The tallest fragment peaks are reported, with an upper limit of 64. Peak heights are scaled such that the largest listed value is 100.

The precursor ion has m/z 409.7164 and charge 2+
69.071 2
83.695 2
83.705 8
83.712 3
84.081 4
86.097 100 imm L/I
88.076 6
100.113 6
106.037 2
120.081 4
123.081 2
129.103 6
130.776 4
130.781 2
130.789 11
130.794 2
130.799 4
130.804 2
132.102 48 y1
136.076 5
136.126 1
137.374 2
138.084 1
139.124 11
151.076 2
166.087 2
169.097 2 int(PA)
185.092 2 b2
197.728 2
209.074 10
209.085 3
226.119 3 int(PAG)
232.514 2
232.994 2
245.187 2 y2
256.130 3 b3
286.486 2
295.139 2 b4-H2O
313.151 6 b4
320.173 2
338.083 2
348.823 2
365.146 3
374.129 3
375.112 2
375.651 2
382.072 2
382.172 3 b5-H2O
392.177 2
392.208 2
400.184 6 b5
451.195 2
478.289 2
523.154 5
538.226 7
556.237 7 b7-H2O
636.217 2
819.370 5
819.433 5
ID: SPAGSSSIL
How sure: near certain, 99%
Molecular formula: C34H59N9O14
Precursor error: +0.1 ppm
Share of listed intensity explained: 52%
Source protein: Zinc finger and SCAN domain-containing protein 18 (ZSCAN18, Q8TBC5)
Species: Homo sapiens
Precursor neutral mass: 817.418 Da
Order taken from the database: S1-P2

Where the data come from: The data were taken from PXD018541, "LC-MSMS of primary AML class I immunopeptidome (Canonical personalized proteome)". The sample was sourced from Homo sapiens. Recorded for this sample: material: leukemic blasts; clinical group: acute myeloid leukemia; extract: MHC class I peptides. Sample preparation did not include digestion with a protease. For these measurements the instrument was Q Exactive HF.